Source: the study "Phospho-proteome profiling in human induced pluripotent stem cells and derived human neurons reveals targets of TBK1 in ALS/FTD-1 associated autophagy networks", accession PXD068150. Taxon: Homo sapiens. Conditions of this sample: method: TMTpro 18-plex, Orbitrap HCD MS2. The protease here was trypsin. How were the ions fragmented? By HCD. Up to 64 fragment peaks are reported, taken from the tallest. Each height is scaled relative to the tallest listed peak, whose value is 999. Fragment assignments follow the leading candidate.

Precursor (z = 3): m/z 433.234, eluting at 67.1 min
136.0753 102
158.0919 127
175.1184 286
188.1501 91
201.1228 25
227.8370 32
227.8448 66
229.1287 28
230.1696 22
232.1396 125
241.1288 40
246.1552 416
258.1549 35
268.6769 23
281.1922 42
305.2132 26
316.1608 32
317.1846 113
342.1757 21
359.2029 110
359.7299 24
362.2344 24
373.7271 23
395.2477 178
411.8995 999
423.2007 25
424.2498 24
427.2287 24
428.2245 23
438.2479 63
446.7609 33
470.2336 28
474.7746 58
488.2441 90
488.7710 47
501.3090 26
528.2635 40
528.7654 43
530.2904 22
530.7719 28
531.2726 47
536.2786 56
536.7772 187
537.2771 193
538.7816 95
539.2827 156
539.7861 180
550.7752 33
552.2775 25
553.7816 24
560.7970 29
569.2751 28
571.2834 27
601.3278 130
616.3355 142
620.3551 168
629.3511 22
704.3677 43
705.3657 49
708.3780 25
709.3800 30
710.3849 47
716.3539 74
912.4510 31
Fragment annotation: 175.12 (y1 +R), 423.20 (y3 +TM[+15.9949]), 362.23 (b1 +[+304.2071]-G), 317.18 (b3^2+ +RD), 373.73 (b4^2+ +L), 438.25 (b5^2+ +E), 488.77 (b6^2+ +T), 158.09 (y1-NH3), 258.15 (y2-CH4SO), 359.20 (y3-CH4SO), 488.24 (y4-CH4SO), 601.33 (y5-CH4SO), 716.35 (y6-CH4SO), 501.31 (b2-NH3), 616.34 (b3-NH3), 411.90 (parent-CH4SO^3+), 427.23 (parent-H2O^3+), 305.21 (whole tag)
ID: [+304.2071]-GRDLETM[+15.9949]R
Conf.: near certain
Modifications: a TMTpro tag on the N-terminus and oxidation on M7; Intensity explained: 44%; Cleavages seen: 6 of 7; Species: Homo sapiens